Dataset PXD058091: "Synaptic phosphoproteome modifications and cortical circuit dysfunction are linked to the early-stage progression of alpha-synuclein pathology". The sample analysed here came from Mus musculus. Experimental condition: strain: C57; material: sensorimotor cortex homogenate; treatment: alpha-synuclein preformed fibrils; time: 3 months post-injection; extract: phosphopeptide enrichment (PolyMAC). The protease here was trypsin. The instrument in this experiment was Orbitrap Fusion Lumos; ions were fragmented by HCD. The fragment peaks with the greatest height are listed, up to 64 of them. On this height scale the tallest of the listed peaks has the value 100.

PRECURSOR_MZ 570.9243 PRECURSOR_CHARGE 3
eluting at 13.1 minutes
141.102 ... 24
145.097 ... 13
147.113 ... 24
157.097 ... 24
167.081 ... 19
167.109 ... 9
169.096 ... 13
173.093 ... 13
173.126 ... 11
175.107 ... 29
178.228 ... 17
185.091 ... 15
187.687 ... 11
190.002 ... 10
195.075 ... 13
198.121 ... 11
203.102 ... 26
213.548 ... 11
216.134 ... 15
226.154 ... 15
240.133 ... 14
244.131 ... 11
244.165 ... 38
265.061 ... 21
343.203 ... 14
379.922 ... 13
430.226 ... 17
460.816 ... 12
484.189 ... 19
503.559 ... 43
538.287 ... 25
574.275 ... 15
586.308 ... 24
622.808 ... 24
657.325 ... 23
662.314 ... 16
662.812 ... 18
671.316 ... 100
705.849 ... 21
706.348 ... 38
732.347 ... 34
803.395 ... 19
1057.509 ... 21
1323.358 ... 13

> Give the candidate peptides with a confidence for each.
TTPS[Phospho]PTDKASGASPADK
Assignment confidence: probable, 95%

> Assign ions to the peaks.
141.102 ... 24 unknown
145.097 ... 13 unknown
147.113 ... 24 y1
157.097 ... 24 unknown
167.081 ... 19 unknown
167.109 ... 9 unknown
169.096 ... 13 unknown
173.093 ... 13 unknown
173.126 ... 11 unknown
175.107 ... 29 a2
178.228 ... 17 unknown
185.091 ... 15 b2-18
187.687 ... 11 unknown
190.002 ... 10 unknown
195.075 ... 13 unknown
198.121 ... 11 unknown
203.102 ... 26 b2
213.548 ... 11 unknown
216.134 ... 15 unknown
226.154 ... 15 unknown
240.133 ... 14 unknown
244.131 ... 11 y2-18
244.165 ... 38 unknown
265.061 ... 21 unknown
343.203 ... 14 unknown
379.922 ... 13 unknown
430.226 ... 17 y4
460.816 ... 12 unknown
484.189 ... 19 unknown
503.559 ... 43 y15(3+)
538.287 ... 25 unknown
574.275 ... 15 y12(2+)
586.308 ... 24 unknown
622.808 ... 24 y13(2+)
657.325 ... 23 y14-98(2+)
662.314 ... 16 unknown
662.812 ... 18 unknown
671.316 ... 100 unknown
705.849 ... 21 y15-98(2+)
706.348 ... 38 unknown
732.347 ... 34 y8
803.395 ... 19 y9
1057.509 ... 21 unknown
1323.358 ... 13 unknown